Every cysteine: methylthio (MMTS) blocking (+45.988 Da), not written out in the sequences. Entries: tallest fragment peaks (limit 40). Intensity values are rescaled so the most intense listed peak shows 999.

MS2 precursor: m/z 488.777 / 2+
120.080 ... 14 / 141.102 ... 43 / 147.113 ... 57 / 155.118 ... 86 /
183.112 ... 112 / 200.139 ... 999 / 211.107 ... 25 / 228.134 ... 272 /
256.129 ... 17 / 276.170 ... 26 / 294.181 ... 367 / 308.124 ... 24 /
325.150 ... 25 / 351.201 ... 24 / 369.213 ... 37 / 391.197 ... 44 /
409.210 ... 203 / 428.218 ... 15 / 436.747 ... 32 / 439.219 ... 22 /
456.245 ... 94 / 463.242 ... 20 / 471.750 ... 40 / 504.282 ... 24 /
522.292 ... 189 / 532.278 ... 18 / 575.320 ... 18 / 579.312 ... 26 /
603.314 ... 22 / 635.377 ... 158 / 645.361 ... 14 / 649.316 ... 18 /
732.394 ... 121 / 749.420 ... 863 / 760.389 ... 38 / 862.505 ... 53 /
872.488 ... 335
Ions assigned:
147.113,y1
294.181,y2
409.210,y3
522.292,y4
635.377,y5
749.420,y6
862.505,y7
228.134,b2
276.170,y2-H2O
391.197,y3-H2O
504.282,y4-H2O
732.394,y6-NH3
211.107,b2-NH3
325.150,b3-NH3
200.139,a2
456.245,NLLD internal
120.080,F immonium
First choice: NINLLDFK (99%)
Chemical formula: C45H73N11O13; Monoisotopic mass: 975.5389 Da; Bonds covered: 7 of 7; Precursor neutral mass: 975.539 Da; Residues whose order the peaks leave open: none

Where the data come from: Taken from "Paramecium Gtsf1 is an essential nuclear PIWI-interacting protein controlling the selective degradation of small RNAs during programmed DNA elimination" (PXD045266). Origin (species): Paramecium triaurelia. Sample details: strain: 51; material: whole cells; time: about 1.5 h before onset of autogamy; extract: anti-FLAG immunoprecipitation. Digest: trypsin. The mass spectrometer was LTQ Orbitrap Elite.